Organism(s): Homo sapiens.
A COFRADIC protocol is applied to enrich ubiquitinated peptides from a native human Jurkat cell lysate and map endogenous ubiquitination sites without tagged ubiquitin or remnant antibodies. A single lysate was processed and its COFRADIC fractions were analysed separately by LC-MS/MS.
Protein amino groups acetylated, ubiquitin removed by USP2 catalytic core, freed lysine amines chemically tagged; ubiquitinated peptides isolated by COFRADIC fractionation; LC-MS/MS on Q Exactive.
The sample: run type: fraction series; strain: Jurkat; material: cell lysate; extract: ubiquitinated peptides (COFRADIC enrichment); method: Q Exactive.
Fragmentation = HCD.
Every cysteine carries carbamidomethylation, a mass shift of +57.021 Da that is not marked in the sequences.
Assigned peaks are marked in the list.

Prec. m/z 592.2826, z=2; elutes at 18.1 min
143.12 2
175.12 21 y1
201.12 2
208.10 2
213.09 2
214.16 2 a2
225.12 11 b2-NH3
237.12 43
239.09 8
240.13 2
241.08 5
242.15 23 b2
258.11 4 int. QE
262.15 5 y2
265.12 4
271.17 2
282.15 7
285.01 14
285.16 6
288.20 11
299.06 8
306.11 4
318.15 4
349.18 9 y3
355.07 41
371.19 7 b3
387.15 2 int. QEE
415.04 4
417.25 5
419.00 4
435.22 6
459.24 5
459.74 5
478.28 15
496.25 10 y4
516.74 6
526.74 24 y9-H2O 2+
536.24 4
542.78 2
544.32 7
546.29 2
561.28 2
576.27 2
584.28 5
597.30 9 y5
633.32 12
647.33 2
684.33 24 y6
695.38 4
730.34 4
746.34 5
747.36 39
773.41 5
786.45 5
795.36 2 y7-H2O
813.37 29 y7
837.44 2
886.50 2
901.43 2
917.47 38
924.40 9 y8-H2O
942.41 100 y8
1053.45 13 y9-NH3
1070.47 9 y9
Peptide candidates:
1) IQEESTFSSR (confidence 99%)
PTMs: none | Elemental formula: C49H78N14O20 | Calculated monoisotopic mass: 1182.5517 Da | Precursor mass error: -0.9 ppm | Explained intensity: 46% | Cleavages seen: 9 of 9 | Source protein: Leucine-rich PPR motif-containing protein, mitochondrial (LRPPRC, P42704) | Organism: Homo sapiens | Neutral mass: 1182.551 Da